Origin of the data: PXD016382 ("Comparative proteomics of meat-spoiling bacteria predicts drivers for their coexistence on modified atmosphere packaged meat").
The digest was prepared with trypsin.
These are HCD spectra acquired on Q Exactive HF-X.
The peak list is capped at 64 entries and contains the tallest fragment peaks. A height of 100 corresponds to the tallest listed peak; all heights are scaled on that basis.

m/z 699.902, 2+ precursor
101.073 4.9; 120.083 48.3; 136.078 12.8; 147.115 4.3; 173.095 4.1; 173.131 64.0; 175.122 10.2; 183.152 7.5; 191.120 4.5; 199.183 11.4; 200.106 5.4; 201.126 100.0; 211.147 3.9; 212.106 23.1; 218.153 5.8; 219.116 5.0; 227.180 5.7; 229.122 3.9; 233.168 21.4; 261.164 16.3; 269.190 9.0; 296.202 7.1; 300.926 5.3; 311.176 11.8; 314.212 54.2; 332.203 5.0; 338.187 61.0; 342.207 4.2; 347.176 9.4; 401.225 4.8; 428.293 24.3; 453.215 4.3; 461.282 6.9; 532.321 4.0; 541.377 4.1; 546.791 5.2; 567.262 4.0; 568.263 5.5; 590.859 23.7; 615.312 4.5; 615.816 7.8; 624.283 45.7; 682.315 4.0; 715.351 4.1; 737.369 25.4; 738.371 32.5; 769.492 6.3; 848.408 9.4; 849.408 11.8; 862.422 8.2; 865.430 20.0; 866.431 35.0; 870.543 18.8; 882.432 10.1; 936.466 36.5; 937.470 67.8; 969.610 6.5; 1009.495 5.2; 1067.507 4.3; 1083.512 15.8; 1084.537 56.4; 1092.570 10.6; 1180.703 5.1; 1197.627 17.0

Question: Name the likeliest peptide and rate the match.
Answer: MSPNVTDIIPIAK (prob. 90%)

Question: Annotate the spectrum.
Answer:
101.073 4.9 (?); 120.083 48.3 (?); 136.078 12.8 (?); 147.115 4.3 (y1); 173.095 4.1 (?); 173.131 64.0 (?); 175.122 10.2 (?); 183.152 7.5 (?); 191.120 4.5 (?); 199.183 11.4 (?); 200.106 5.4 (?); 201.126 100.0 (y2-NH3); 211.147 3.9 (?); 212.106 23.1 (?); 218.153 5.8 (y2); 219.116 5.0 (?); 227.180 5.7 (?); 229.122 3.9 (?); 233.168 21.4 (?); 261.164 16.3 (?); 269.190 9.0 (?); 296.202 7.1 (?); 300.926 5.3 (?); 311.176 11.8 (int. PNV); 314.212 54.2 (y3-NH3); 332.203 5.0 (?); 338.187 61.0 (?); 342.207 4.2 (int. DII); 347.176 9.4 (?); 401.225 4.8 (?); 428.293 24.3 (y4); 453.215 4.3 (?); 461.282 6.9 (?); 532.321 4.0 (?); 541.377 4.1 (y5); 546.791 5.2 (?); 567.262 4.0 (?); 568.263 5.5 (?); 590.859 23.7 (y11^2); 615.312 4.5 (?); 615.816 7.8 (?); 624.283 45.7 (?); 682.315 4.0 (?); 715.351 4.1 (?); 737.369 25.4 (?); 738.371 32.5 (?); 769.492 6.3 (y7); 848.408 9.4 (?); 849.408 11.8 (?); 862.422 8.2 (?); 865.430 20.0 (?); 866.431 35.0 (?); 870.543 18.8 (y8); 882.432 10.1 (?); 936.466 36.5 (?); 937.470 67.8 (?); 969.610 6.5 (y9); 1009.495 5.2 (?); 1067.507 4.3 (?); 1083.512 15.8 (?); 1084.537 56.4 (?); 1092.570 10.6 (?); 1180.703 5.1 (y11); 1197.627 17.0 (?)
Likely also present: SLLFAQLGNDYR/2 at m/z 698.88, with y1 = 175.122 | y2 = 338.187 | y3 = 453.215 | b4 = 461.282 | b5 = 532.321 | y4 = 567.262 | y5 = 624.283 | y6 = 737.369 | y7 = 865.430 | y8 = 936.466